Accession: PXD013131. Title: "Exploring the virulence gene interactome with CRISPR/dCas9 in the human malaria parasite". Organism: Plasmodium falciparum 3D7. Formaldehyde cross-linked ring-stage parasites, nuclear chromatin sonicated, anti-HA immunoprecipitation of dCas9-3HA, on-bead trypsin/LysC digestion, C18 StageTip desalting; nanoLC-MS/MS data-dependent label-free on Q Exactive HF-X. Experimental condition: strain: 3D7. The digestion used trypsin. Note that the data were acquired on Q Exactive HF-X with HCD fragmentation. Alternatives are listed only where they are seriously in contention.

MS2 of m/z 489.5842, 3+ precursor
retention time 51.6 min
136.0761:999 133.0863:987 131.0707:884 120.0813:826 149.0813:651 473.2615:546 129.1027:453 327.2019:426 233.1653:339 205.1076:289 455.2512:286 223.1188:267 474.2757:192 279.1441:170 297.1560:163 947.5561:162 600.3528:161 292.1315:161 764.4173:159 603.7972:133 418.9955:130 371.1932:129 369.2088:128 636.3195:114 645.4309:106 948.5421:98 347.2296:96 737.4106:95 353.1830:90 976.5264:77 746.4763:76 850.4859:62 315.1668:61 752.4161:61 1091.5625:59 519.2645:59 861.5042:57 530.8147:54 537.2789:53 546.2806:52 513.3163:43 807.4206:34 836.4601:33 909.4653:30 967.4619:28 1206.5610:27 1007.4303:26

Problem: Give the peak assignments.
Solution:
347.23,y3
645.43,y6
746.48,y7
861.50,y8
976.53,y9
1091.56,y10
546.28,y10^2
603.80,y11^2
1007.43,b9
129.10,y1-H2O
537.28,y10-H2O^2
233.17,a2
120.08,F immonium

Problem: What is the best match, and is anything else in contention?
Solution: LFDDDDTGKISLK, firm, 99%

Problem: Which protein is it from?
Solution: Centrin-3 (PF3D7_1027700.2, A0A143ZXT2), residues 119 to 131; it is shared, with other genes numbering 1.

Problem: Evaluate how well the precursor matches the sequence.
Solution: The m/z calculates to 489.5840, so the error is +0.5 ppm.